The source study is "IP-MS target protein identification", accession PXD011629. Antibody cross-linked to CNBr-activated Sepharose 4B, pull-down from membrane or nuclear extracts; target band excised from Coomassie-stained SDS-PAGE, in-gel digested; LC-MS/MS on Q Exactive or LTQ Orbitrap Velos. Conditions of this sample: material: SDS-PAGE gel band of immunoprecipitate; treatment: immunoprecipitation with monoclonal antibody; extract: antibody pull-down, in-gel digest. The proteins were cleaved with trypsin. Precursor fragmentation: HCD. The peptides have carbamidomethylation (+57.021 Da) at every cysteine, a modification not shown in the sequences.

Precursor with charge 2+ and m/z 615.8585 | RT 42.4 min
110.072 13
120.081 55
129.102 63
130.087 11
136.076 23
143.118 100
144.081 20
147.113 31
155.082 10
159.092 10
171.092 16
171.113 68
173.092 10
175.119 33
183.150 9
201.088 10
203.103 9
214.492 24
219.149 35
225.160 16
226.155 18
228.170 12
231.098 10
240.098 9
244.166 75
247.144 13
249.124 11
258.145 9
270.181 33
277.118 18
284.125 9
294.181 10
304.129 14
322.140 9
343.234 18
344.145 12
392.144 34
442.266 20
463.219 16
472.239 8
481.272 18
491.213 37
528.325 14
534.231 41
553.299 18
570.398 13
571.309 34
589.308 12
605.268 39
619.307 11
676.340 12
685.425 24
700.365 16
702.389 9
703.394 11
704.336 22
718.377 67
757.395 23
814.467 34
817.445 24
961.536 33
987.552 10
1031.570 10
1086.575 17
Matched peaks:
y1 +K: 147.113
y2 +P: 244.166
y3 +V: 343.234
y5 +VK: 570.398
y6 +D: 685.425
y7 +E: 814.467
y8 +F: 961.536
y8++: 481.272
b2 +GI: 171.113
b3 +V: 270.181
b9: 987.552
y1-H2O: 129.102
y1-NH3: 130.087
y2-H2O: 226.155
a2: 143.118
int(EDV): 344.145
int(FED): 392.144
int(DVKV): 442.266
int(EDVK): 472.239
int(VFED): 491.213
immonium F: 120.081
Plausible peptides:
1. GIVFEDVKVPK, probability 99%
Modifications: none | Chemical formula: C58H95N13O16 | Intensity explained: 49% | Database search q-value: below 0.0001 | Source protein: Medium-chain specific acyl-CoA dehydrogenase, mitochondrial (ACADM, P11310) | Residues: 249-259 | Protein's organism: Homo sapiens | Observed mass: 1229.702 Da